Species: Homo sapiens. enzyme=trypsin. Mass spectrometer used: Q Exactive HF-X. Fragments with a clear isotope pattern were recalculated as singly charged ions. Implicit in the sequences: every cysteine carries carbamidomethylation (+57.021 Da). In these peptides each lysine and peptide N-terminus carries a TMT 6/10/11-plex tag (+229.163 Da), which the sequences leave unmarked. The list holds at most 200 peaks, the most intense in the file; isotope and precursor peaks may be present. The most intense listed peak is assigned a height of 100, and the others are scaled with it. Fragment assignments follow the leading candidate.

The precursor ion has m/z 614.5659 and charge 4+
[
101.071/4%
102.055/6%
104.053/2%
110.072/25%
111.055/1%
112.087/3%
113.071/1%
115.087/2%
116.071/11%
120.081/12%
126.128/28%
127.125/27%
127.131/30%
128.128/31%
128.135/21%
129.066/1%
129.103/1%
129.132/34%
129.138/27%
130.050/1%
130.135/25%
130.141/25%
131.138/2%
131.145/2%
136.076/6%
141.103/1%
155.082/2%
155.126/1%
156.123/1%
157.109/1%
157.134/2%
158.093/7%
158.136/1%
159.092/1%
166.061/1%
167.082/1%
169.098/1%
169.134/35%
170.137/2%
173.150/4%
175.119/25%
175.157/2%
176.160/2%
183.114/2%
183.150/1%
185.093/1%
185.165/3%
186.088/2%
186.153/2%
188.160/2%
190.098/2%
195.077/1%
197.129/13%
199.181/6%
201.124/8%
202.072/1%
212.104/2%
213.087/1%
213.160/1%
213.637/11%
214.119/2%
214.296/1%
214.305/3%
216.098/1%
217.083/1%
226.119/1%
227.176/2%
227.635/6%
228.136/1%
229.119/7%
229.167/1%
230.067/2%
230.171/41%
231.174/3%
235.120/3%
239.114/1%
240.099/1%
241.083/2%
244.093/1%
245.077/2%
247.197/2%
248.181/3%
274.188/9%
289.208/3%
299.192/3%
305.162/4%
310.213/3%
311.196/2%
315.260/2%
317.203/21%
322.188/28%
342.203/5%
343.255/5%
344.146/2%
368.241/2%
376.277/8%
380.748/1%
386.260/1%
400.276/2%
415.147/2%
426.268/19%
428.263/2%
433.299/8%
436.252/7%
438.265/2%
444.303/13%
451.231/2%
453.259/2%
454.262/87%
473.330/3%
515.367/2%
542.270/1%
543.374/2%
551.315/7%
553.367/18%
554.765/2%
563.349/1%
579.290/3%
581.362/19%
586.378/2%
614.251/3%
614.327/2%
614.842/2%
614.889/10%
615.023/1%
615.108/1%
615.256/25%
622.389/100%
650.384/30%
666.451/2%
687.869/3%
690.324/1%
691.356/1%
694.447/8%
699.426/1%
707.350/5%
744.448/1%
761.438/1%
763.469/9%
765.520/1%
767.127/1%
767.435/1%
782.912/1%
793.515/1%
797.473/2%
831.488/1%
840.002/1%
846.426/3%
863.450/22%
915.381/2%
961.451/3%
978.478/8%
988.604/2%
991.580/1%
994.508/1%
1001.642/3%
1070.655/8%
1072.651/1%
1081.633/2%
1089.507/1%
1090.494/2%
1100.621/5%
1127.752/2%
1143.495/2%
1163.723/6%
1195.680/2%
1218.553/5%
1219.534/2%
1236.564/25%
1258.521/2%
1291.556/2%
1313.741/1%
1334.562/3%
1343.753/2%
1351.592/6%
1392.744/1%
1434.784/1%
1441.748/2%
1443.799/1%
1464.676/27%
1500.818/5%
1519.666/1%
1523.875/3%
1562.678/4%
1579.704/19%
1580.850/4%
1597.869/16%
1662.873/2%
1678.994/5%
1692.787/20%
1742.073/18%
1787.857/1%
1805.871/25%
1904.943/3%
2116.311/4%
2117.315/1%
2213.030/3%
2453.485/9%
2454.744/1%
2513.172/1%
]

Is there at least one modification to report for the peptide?
The answer is no.

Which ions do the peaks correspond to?
101.071: Q immonium, 102.055: E immonium, 110.072: H immonium, 112.087: R-NH3 immonium, 120.081: F immonium, 126.128: tag reporter, 127.125: tag reporter, 127.131: tag reporter, 128.128: tag reporter, 128.135: tag reporter, 129.132: tag reporter, 129.138: tag reporter, 130.135: tag reporter, 130.141: tag reporter, 131.138: tag reporter, 131.145: tag reporter, 157.109: y1-H2O, 158.093: y1-NH3, 169.134: int. PV-CO, 170.137: int. PV-CO isotope, 175.119: y1, 185.165: int. VI-CO, 197.129: int. PV, 199.181: int. II-CO, 201.124: int. ID-CO, 213.160: int. VI, 217.083: int. DE-CO, 226.119: y3^2, 227.176: int. II, 227.635: b2^2, 228.136: b2^2 isotope, 229.119: int. ID, 230.171: cleaved tag, 231.174: cleaved tag isotope, 235.120: int. HP, 245.077: int. DE, 289.208: a1, 305.162: y2-NH3, 310.213: int. PVI, 317.203: b1, 322.188: y2, 342.203: int. IID, 344.146: int. DLD, 426.268: a2, 436.252: b2-H2O, 451.231: y3, 454.262: b2, 542.270: int. RQQE, 551.315: b3, 579.290: y4, 622.389: a4, 650.384: b4, 690.324: y5-NH3, 707.350: y5, 763.469: b5, 846.426: y6-NH3, 863.450: y6, 961.451: y7-NH3, 978.478: y7, 991.580: b7, 994.508: b15-NH3^2, 1089.507: y8-H2O, 1090.494: y8-NH3, 1218.553: y9-H2O, 1219.534: y9-NH3, 1236.564: y9, 1334.562: y10-NH3, 1351.592: y10, 1464.676: y11, 1562.678: y12-NH3, 1579.704: y12, 1692.787: y13, 1787.857: y14-H2O, 1805.871: y14, 1904.943: y15

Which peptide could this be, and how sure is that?
SHPVIIDLDEEDRQQEFR
Chance of being right: 99%
Runners-up: none close